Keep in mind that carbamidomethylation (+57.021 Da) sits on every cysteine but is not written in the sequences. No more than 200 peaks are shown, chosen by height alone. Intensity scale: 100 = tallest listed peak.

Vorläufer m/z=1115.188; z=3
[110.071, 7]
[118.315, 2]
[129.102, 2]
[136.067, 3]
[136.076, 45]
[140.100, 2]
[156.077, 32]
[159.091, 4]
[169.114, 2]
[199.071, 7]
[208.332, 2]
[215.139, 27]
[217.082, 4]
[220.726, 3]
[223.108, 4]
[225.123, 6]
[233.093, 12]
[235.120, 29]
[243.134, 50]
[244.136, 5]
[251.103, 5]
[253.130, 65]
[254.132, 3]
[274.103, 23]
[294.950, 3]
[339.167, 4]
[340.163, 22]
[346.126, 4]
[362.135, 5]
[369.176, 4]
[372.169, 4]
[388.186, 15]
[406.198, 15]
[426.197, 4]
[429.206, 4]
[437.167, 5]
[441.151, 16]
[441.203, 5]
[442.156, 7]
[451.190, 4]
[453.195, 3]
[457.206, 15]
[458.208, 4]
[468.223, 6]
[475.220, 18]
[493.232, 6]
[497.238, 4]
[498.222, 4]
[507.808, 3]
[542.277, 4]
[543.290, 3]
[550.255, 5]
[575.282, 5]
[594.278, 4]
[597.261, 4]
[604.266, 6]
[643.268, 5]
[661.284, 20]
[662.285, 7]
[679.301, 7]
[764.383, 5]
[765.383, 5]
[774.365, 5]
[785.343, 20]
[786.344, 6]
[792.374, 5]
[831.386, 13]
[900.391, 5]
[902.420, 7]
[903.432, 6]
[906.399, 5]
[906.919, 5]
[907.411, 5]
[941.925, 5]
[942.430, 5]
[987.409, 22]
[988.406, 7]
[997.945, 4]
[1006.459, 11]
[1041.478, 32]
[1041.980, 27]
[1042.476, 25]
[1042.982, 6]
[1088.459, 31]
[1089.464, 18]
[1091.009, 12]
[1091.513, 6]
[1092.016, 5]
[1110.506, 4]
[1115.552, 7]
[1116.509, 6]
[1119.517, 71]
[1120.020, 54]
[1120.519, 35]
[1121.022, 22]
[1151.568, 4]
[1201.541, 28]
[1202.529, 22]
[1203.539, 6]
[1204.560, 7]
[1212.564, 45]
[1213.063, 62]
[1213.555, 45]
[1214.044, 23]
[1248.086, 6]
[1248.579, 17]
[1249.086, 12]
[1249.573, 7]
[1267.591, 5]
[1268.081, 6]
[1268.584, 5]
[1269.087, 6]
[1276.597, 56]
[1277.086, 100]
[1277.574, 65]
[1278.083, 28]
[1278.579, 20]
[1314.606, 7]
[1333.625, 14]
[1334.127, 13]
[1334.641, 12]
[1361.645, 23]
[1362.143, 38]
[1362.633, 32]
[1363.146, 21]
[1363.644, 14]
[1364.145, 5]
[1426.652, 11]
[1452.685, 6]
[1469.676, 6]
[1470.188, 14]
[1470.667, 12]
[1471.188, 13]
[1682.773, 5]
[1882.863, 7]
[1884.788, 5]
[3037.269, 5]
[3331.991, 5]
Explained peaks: 156.077 y1 +H | 253.130 y2 +P | 340.163 y3 +S | 468.223 y4 +Q | 597.261 y5 +E | 785.343 y7 +ST | 987.409 y9 +SD | 1088.459 y10 +T | 1201.541 y11 +L | 1314.606 y12 +I | 1682.773 y16 | 906.399 y17++ +E | 1882.863 y18 +A | 941.925 y18++ | 1041.478 y20++ +AQ | 1091.009 y21++ +V | 1119.517 y22++ +G | 1212.564 y23++ +W | 1248.086 y24++ +A | 1276.597 y25++ +G | 1361.645 y27++ +GL | 1469.676 y29++ +SE | 243.134 b2 +EL | 406.198 b3 +Y | 493.232 b4 +S | 679.301 b6 +EG | 792.374 b7 +L | 1333.625 b13 | 235.120 y2-H2O | 451.190 y4-NH3 | 1110.506 y22-H2O++ | 1267.591 y25-H2O++ | 225.123 b2-H2O | 388.186 b3-H2O | 475.220 b4-H2O | 604.266 b5-H2O | 661.284 b6-H2O | 774.365 b7-H2O | 831.386 b8-H2O | 902.420 b9-H2O | 1006.459 b20-H2O++ | 215.139 a2 | 764.383 a7 | 199.071 int SE-H2O | 217.082 int SE | 223.108 int YS-CO | 233.093 int YS-H2O | 251.103 int YS | 274.103 int SEG | 372.169 int GAWG | 437.167 int YSEG | 110.071 imm. H | 136.076 imm. Y | 159.091 imm. W | 244.136 b2 M+1 | 254.132 y2 M+1 | 662.285 b6-H2O M+1 | 765.383 a7 M+1 | 786.344 y7 M+1 | 942.430 y18++ M+1 | 988.406 y9 M+1 | 1041.980 y20++ M+1 | 1042.476 y20++ M+2 | 1042.982 y20++ M+3 | 1089.464 y10 M+1 | 1091.513 y21++ M+1 | 1092.016 y21++ M+2 | 1120.020 y22++ M+1 | 1120.519 y22++ M+2 | 1121.022 y22++ M+3 | 1213.063 y23++ M+1 | 1213.555 y23++ M+2 | 1248.579 y24++ M+1 | 1249.086 y24++ M+2 | 1362.143 y27++ M+1 | 1362.633 y27++ M+2 | 1363.146 y27++ M+3 | 1470.188 y29++ M+1
Possible identities:
1. ELYSEGLGAWGVAQAEGSSHILTSDSTEQSPH, probability 0.99
Chemical formula: C143H215N39O54
Monoisotopic mass: 3342.5277 Da
Bonds covered: 25 of 31
Protein match: Connector enhancer of kinase suppressor of ras 1 (CNKSR1, Q969H4)
Species: Homo sapiens
Precursor neutral mass: 3342.542 Da

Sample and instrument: The origin of the sample is Homo sapiens. Fragmentation method: HCD.